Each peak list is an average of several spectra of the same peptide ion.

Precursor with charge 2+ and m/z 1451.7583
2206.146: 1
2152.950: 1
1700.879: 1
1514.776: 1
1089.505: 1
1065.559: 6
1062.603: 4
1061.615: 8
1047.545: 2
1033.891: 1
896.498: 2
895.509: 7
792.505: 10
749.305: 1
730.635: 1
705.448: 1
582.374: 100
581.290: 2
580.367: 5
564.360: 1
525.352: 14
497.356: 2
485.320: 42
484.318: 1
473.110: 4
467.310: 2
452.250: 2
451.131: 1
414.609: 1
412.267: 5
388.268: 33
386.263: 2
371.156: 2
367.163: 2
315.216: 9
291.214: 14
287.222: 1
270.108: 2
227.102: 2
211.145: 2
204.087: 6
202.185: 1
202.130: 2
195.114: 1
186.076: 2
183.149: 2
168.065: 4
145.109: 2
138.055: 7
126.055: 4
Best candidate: [iTRAQ4plex]-GIPLPTGDTS[Phospho]PEPELLPGDPLPPPK[iTRAQ4plex]
Assignment confidence: medium
Runners-up: [iTRAQ4plex]-GIPLPTGDT[Phospho]SPEPELLPGDPLPPPK[iTRAQ4plex], very low
The fragments leave the site open.
Species: Mus musculus
Fragment ions (best match):
145.109	cleaved tag
183.149	internal IP-CO
195.114	internal PP
202.130	b1
211.145	internal IP
227.102	internal PE
270.108	internal PGD
287.222	a2
291.214	y1
315.216	b2
367.163	internal PGDP
371.156	internal PTGD
388.268	y2
412.267	b3
467.310	y3-H2O
485.320	y3
497.356	a4
525.352	b4
564.360	y4-H2O
581.290	internal PLPTGD
582.374	y4
705.448	b6-H2O
792.505	y6
895.509	b8
896.498	b8 13C
1061.615	y9
1062.603	y9 13C
1065.559	b10-H3PO4

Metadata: The sample was taken from Mus musculus. Fragmentation was carried out by HCD.